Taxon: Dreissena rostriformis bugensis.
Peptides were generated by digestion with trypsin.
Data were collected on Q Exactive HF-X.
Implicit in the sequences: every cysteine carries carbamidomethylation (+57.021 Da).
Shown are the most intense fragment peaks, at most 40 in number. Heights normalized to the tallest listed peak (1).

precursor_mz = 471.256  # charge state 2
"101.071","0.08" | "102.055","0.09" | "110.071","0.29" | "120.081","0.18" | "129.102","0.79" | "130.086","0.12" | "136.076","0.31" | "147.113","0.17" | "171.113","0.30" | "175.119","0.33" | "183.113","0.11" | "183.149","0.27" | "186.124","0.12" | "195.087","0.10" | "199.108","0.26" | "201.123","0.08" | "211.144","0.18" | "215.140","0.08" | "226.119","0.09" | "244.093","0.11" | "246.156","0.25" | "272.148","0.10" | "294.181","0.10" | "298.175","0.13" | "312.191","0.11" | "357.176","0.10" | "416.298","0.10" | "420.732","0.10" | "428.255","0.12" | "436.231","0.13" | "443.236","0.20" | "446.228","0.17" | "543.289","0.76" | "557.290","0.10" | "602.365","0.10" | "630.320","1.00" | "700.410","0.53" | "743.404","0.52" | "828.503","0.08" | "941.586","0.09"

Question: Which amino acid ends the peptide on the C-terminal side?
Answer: Arginine (R)

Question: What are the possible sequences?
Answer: TPLSPAEAR (very high)

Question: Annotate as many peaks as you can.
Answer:
m/z 630.320: y6
m/z 543.289: y5
m/z 743.404: y7
m/z 175.119: y1
m/z 171.113: a2
m/z 183.149: PL-CO internal
m/z 199.108: b2
m/z 246.156: y2
m/z 211.144: PL internal
m/z 298.175: PLS internal
m/z 312.191: b3
m/z 183.113: LS-H2O internal
m/z 272.148: y5++
m/z 294.181: b3-H2O
m/z 420.732: y8++
m/z 102.055: immonium E
m/z 201.123: LS internal
Likely interfering peptide: LNEIIKPNSVKR (3+), giving b3 357.176, y6 700.410, y7 828.503, y8 941.586